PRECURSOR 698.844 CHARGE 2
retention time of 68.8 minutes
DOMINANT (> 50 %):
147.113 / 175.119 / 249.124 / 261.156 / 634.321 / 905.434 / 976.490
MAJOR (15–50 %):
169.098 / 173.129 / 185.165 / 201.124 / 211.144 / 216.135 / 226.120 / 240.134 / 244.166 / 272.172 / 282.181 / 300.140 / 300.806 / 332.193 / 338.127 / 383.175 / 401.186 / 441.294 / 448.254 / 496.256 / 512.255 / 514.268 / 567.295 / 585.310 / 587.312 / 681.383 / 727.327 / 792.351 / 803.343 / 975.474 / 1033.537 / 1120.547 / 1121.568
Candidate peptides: {"EFSKLEEAMANK": 0.99}
Molecular formula: C60H97N15O21S
Calculated mass: 1395.6704 Da
Explained intensity: 30%
Backbone bonds with an ion: 7 of 11
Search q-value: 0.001
Precursor neutral mass: 1395.673 Da
Residues the ladder does not order: F2-S3, E6-M9
Ion assignments:
  634.321 y11²⁺
  905.434 y8
  147.113 y1
  261.156 y2
  249.124 a2
  792.351 y7
  332.193 y3
  1033.537 y9
  587.312 b5-H2O

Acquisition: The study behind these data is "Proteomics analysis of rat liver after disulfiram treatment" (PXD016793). The sample analysed here came from Rattus norvegicus. Recorded for this sample: strain: Sprague-Dawley; material: liver; treatment: disulfiram; dose: 100 mg/kg body weight; medium: standard diet; time: 12 weeks. Proteolysis: trypsin. Measured on Q Exactive (HCD).